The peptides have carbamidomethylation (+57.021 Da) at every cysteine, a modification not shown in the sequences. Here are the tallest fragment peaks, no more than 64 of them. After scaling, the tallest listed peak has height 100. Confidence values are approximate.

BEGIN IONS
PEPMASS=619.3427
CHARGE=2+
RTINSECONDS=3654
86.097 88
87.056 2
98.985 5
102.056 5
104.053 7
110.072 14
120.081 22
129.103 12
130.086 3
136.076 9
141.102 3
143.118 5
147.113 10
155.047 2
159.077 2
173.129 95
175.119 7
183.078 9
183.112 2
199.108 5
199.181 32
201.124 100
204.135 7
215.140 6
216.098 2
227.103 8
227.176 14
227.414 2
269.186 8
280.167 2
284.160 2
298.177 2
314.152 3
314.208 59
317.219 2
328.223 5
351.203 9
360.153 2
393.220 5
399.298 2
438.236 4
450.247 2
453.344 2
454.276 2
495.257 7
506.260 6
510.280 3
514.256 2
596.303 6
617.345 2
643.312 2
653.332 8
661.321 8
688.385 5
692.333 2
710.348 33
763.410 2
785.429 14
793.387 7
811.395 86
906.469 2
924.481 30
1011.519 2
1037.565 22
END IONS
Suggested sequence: SILITGGTGSFGK [0.99]
Calculated monoisotopic mass: 1236.6714 Da | Cleavages seen: 11 of 12 | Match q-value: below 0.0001 | Protein: Polysaccharide biosynthesis protein CapD (Pden_0093, A1AY66) | Location: 6-18 | Organism: Paracoccus denitrificans | Precursor neutral mass: 1236.671 Da | Residues whose order the peaks leave open: S1-I2
Labelled peaks:
- 86.097: Imm-L/I
- 120.081: Imm-F
- 129.103: y1-H2O
- 130.086: y1-NH3
- 147.113: y1
- 159.077: int. TG
- 173.129: a2
- 183.112: b2-H2O
- 199.181: int. IL-CO
- 201.124: b2
- 204.135: y2
- 215.140: int. IT
- 216.098: int. TGG
- 227.176: int. IL
- 314.208: b3
- 328.223: int. LIT
- 351.203: y3
- 438.236: y4
- 495.257: y5
- 510.280: y11-H2O 2+
- 596.303: y6
- 653.332: y7
- 692.333: y8-H2O
- 710.348: y8
- 793.387: y9-H2O
- 811.395: y9
- 906.469: y10-H2O
- 924.481: y10
- 1037.565: y11

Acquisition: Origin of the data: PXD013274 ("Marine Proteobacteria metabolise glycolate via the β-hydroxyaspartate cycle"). Source organism: Paracoccus denitrificans PD1222. The study asks how marine Proteobacteria assimilate glyoxylate derived from glycolate, and proposes the β-hydroxyaspartate cycle. The proteome of Paracoccus denitrificans grown on glycolate was compared with growth on succinate, with four replicate cultures per carbon source. Protease: trypsin. The measurements were made on Q Exactive.